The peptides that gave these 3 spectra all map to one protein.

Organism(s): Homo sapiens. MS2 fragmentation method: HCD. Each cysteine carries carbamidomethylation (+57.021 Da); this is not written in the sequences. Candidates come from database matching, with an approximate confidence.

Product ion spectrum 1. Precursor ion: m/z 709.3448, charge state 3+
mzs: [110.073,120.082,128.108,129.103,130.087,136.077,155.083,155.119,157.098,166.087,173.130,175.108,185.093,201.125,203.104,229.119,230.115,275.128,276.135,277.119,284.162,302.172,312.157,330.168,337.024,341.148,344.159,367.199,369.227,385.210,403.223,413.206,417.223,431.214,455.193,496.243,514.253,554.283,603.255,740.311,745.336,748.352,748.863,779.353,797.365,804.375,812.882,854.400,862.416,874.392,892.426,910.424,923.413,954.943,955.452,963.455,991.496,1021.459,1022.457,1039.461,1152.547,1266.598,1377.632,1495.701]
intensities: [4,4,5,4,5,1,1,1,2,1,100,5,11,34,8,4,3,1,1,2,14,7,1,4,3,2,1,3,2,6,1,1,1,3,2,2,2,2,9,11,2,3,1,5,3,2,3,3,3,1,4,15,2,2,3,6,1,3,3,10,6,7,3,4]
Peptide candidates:
1. TVTTVETQNLEGLHHDGQF (99%)
Peak assignments:
- imm. H, 110.073
- imm. F, 120.082
- y1, 166.087
- a2, 173.130
- TT-CO internal, 175.108
- TT-H2O internal, 185.093
- b2, 201.125
- TT internal, 203.104
- VE internal, 229.119
- TQ internal, 230.115
- HH internal, 275.128
- y2-H2O, 276.135
- y2-NH3, 277.119
- b3-H2O, 284.162
- b3, 302.172
- TVE-H2O internal, 312.157
- TVE internal, 330.168
- TQN internal, 344.159
- b4-H2O, 385.210
- b4, 403.223
- TTVE internal, 431.214
- y5, 603.255
- y6, 740.311
- y13++, 748.352
- y14-NH3++, 804.375
- y14++, 812.882
- y15++, 862.416
- y8-H2O, 892.426
- y8, 910.424
- y17-NH3++, 954.943
- y17-NH3++ M+1, 955.452
- y17++, 963.455
- y9-H2O, 1021.459
- y9-NH3, 1022.457
- y9, 1039.461
- y10, 1152.547
- y11, 1266.598
- y12-NH3, 1377.632
- y13, 1495.701

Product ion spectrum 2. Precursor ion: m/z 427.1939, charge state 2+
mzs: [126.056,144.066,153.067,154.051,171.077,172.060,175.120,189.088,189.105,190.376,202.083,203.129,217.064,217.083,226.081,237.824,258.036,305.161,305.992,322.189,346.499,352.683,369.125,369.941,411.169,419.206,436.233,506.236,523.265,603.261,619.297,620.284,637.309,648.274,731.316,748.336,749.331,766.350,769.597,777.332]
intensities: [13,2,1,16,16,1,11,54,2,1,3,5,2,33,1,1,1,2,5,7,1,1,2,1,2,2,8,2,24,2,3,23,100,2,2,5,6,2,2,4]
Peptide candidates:
1. SENSNFR (99%)
Peak assignments:
- y1, 175.120
- a2, 189.088
- NS internal, 202.083
- b2, 217.083
- y2-NH3, 305.161
- y2, 322.189
- y3-NH3, 419.206
- y3, 436.233
- y4-NH3, 506.236
- y4, 523.265
- y5-H2O, 619.297
- y5-NH3, 620.284
- y5, 637.309
- y6-H2O, 748.336
- y6-NH3, 749.331
- y6, 766.350

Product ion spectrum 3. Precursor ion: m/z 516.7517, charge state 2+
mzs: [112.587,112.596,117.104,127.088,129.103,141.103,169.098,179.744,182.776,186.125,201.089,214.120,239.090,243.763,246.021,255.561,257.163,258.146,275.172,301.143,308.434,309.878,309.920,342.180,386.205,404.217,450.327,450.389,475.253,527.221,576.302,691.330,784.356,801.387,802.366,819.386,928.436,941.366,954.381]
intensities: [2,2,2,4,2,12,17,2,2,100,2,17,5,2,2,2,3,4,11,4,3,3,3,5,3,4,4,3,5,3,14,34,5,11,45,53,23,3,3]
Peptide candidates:
1. NVQDTAEQK (99%)
Peak assignments:
- y1-H2O, 129.103
- a2, 186.125
- AE internal, 201.089
- b2, 214.120
- y2-H2O, 257.163
- y2-NH3, 258.146
- y2, 275.172
- b3, 342.180
- y3-H2O, 386.205
- y3, 404.217
- y4, 475.253
- y5, 576.302
- y6, 691.330
- y7-H2O, 801.387
- y7-NH3, 802.366
- y7, 819.386

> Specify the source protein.
Tumor necrosis factor receptor superfamily member 6 (FAS, P25445).

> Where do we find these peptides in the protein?
TVTTVETQNLEGLHHDGQF (40-58), NVQDTAEQK (266-274), SENSNFR (322-328).

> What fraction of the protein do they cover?
Covered residues: 35/335 (10%).